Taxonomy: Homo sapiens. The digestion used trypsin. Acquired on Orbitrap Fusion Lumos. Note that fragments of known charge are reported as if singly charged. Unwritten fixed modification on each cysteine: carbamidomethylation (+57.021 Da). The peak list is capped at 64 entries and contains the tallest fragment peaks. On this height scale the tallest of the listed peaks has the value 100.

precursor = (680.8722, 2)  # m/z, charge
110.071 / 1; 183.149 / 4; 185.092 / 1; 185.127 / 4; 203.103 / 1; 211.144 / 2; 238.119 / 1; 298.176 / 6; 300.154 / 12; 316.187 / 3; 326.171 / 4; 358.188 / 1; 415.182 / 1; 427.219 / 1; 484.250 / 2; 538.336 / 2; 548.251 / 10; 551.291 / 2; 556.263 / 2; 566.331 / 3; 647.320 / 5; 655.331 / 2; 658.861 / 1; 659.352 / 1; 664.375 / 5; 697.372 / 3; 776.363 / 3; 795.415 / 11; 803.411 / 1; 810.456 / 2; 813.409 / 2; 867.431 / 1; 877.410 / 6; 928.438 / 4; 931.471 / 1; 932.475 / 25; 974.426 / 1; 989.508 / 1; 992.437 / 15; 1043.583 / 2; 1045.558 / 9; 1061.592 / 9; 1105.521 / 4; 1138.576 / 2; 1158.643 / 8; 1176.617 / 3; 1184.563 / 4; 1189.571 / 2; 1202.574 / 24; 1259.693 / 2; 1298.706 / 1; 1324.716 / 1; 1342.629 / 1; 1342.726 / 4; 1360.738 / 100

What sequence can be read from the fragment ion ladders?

The 2+ precursor ion, m/z 680.8722, has neutral mass 1359.730 Da.

The y ladder begins at 19.018 (water plus a proton) and is read from the C-terminus:
y1 185.127: +166.109 = R(+10.01)
y2 300.154: +115.027 = D
y3 415.182: +115.028 = D
y4 551.291: +136.109 = K(+8.01)
y5 664.375: +113.084 = L/I
y6 795.415: +131.040 = M
y7 932.475: +137.060 = H
y8 1045.558: +113.083 = L/I
y9 1158.643: +113.085 = L/I
y10 1259.693: +101.050 = T
End of the y ladder to MH+: 101.04 = T

b fragments, read from the N-terminus, starting with one proton (1.007):
b2 203.103: +202.096 = a gap (could be A + M, or T + T, in either order)
b3 316.187: +113.084 = L/I
b5 566.331: +250.144 = a gap (could be H + L/I, in either order)
b6 697.372: +131.041 = M
b7 810.456: +113.084 = L/I
b 1061.592: +251.136 = a stretch that the mass alone does not identify
b 1176.617: +115.025 = D
Between the last b ion and the whole peptide (MH+ - H2O): 166.11 = R(+10.01)

The matched peptide reads TTLLHMLK[+8.0142]DDR[+10.0083] and has a calculated mass of 1359.730 Da. The steps do not tell L from I, so the letters chosen there are not shown by the ladders.

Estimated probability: 0.99
Peaks accounted for:
ion	m/z
immonium H	110.071
b_2-H2O	185.092
y_1	185.127
b_2	203.103
b_3-H2O	298.176
y_2	300.154
b_3	316.187
y_3	415.182
a_5	538.336
y_4	551.291
b_5	566.331
y_5	664.375
b_6	697.372
y_6	795.415
b_7	810.456
y_7	932.475
b_9-H2O	1043.583
y_8	1045.558
b_9	1061.592
y_9	1158.643
b_10	1176.617
y_10	1259.693
p	1360.738